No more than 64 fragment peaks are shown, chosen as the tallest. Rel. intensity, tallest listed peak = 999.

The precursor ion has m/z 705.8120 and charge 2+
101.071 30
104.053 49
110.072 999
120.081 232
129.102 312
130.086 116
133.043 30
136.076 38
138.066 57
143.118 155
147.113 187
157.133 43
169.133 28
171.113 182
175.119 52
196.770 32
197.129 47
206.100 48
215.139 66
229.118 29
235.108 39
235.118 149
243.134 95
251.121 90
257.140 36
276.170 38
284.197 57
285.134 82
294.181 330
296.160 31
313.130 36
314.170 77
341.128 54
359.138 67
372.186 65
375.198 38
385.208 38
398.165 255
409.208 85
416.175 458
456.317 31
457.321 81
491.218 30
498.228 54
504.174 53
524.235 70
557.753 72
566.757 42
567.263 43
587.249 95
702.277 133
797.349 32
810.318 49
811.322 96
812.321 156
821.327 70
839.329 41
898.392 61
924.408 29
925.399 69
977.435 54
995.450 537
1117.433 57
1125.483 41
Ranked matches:
#1 MFHPTC(cam)LDDFK 0.99
Modifications: carbamidomethylation on C6 | Monoisotopic mass: 1409.6108 Da | Precursor error: -1.0 ppm | Matched intensity: 72% | Bond coverage: 8 of 10 | Source protein: glutathione transferase (A0A8C4HZ74) | Residues: 157-167 | Organism: Dicentrarchus labrax | Observed mass: 1409.609 Da | Residues the ladder does not order: M1-F2, C6-L7
Matched peaks: imm H 110.07; y8 995.45; b3 416.18; y2 294.18; y1-H2O 129.10; b3-H2O 398.17; imm F 120.08; y1 147.11; int. HP 235.12; int. PTC(cam)LDD 702.28; y1-NH3 130.09; int. PTC(cam)LD 587.25; a2 251.12; y3 409.21; int. FH 285.13; y9-H2O++ 557.75; y4 524.24; int. PTC(cam) 359.14; y7 898.39; b9 1117.43; int. PTC(cam)-H2O 341.13; y8-H2O 977.44; y8++ 498.23; int. C(cam)LDD 504.17; imm M 104.05; y9++ isotope 567.26; y9++ 566.76; y2-H2O 276.17; int. FH-CO 257.14; y6 797.35; imm C(cam) 133.04; int. LD 229.12

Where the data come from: The origin of the sample is Dicentrarchus labrax. Conditions of this sample: material: liver; time: 85 days of feeding. Digestion was done with trypsin. Acquired on Q Exactive.